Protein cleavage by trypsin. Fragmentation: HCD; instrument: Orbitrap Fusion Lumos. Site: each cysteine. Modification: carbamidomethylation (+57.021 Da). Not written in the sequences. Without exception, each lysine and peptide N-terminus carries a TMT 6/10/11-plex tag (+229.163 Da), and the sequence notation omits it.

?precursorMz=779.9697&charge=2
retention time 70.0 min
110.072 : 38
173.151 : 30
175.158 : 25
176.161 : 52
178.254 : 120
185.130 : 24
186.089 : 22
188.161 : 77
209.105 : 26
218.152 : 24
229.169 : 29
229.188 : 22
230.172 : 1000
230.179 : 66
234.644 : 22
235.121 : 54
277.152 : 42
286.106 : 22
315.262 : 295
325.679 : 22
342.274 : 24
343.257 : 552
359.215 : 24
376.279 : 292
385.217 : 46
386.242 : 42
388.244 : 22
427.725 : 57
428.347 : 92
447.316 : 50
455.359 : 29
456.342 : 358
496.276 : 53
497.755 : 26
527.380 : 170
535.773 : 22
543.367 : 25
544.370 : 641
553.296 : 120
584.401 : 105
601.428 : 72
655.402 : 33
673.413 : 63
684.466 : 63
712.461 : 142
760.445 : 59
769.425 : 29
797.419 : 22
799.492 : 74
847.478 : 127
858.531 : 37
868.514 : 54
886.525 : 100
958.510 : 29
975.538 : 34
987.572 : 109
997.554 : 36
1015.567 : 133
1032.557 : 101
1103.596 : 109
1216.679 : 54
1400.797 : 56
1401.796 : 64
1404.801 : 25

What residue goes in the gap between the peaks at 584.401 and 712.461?
The spacing of 128.060 matches glutamine (Q), whose residue mass is 128.059.

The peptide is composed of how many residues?
The peptide has 11 residues.

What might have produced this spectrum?
LIAGQSSEPAK [99%]

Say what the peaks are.
- 376.279: y1
- 447.316: y2
- 544.370: y3
- 673.413: y4
- 760.445: y5
- 847.478: y6
- 975.538: y7
- 1032.557: y8
- 1103.596: y9
- 1216.679: y10
- 343.257: b1
- 456.342: b2
- 527.380: b3
- 584.401: b4
- 712.461: b5
- 799.492: b6
- 886.525: b7
- 1015.567: b8
- 655.402: y4-18
- 958.510: y7-17
- 868.514: b7-18
- 997.554: b8-18
- 315.262: a1
- 428.347: a2
- 684.466: a5
- 858.531: a7
- 987.572: a8
- 185.130: internal IA
- 186.089: internal GQ
- 230.172: intact tag

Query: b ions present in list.
b1, b2, b3, b4, b5, b6, b7 and b8.

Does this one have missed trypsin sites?
None.

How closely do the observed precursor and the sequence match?
The calculated m/z comes out at 779.9639, for an error of +7.5 ppm.